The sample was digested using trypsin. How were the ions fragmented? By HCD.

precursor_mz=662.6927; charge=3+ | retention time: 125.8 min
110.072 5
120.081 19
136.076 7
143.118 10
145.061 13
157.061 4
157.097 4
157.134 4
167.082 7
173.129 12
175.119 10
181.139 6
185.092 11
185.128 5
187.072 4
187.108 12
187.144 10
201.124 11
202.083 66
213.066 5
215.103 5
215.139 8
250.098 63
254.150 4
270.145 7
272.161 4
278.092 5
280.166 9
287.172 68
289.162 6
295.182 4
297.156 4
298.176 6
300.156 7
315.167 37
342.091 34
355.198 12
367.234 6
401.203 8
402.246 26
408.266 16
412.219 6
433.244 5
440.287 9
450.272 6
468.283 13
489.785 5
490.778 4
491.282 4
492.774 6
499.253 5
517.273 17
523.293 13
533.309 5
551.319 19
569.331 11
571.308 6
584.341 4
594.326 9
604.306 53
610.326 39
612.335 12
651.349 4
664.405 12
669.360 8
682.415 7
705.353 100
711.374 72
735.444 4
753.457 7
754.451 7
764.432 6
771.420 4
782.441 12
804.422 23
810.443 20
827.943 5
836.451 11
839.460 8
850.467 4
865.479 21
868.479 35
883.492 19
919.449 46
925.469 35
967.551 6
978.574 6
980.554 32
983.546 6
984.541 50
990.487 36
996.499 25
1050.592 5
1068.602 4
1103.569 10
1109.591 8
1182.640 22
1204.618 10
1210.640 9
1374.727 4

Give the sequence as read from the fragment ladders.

The precursor is at m/z 662.6927, its charge is 3+, and its neutral mass is 1985.056 Da.

The y ions, taken from the C-terminus, build up from water plus a proton (19.018):
y1 175.119: +156.101 = R
y2 289.162: +114.043 = N
y3 402.246: +113.084 = L/I
y4 517.273: +115.027 = D
y5 604.306: +87.033 = S
y6 705.353: +101.047 = T
y7 804.422: +99.069 = V
y8 919.449: +115.027 = tentatively D
y9 990.487: +71.038 = A
y10 1103.569: +113.082 = L/I
y11 1204.618: +101.049 = T
y13 1374.727: +170.109 = a mass that would fit A + V, or G + L/I
The gap from the last y ion to the whole peptide (MH+) is 611.34, which corresponds to a gap (residues unknown)

Series: b; read from: N-terminus; start: a proton (1.007):
b2 145.061: +144.054 = a mass that would fit G + S
b3 202.083: +57.022 = G
b4 315.167: +113.084 = L/I
b5 412.219: +97.052 = P
b6 499.253: +87.034 = S
b7 612.335: +113.082 = L/I
b8 669.360: +57.025 = G
b9 782.441: +113.081 = L/I
b10 883.492: +101.051 = T
b 1182.640: +299.148 = a mass that would fit L/I + W

The steps fix [gap 144.054]GLPSLGLTLA[gap 115.027]VTSDLNR, where a mass stands for residues that they leave open. Each L may be isoleucine.

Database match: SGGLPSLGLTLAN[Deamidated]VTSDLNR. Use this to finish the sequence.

144.054: SG, 144.053 by calculation
115.027: N[Deamidated], 115.027 by calculation
The peptide's calculated mass is 1985.043 Da.

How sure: very high, 99%
Peak annotations: 145.061 b2, 175.119 y1, 202.083 b3, 254.150 int GLT-H2O, 272.161 int GLT, 280.166 int LPS-H2O, 287.172 a4, 289.162 y2, 297.156 b4-H2O, 298.176 int LPS, 300.156 int LAN[Deamidated], 315.167 b4, 355.198 int GLPS, 401.203 int TLAN[Deamidated], 402.246 y3, 412.219 b5, 468.283 int PSLGL, 499.253 b6, 517.273 y4, 569.331 int PSLGLT, 584.341 a7, 594.326 b7-H2O, 604.306 y5, 612.335 b7, 651.349 b8-H2O, 669.360 b8, 705.353 y6, 754.451 a9, 764.432 b9-H2O, 782.441 b9, 804.422 y7, 827.943 y16-NH3++, 836.451 y16++, 865.479 b10-H2O, 883.492 b10, 919.449 y8, 990.487 y9, 1103.569 y10, 1182.640 b13, 1204.618 y11, 1374.727 y13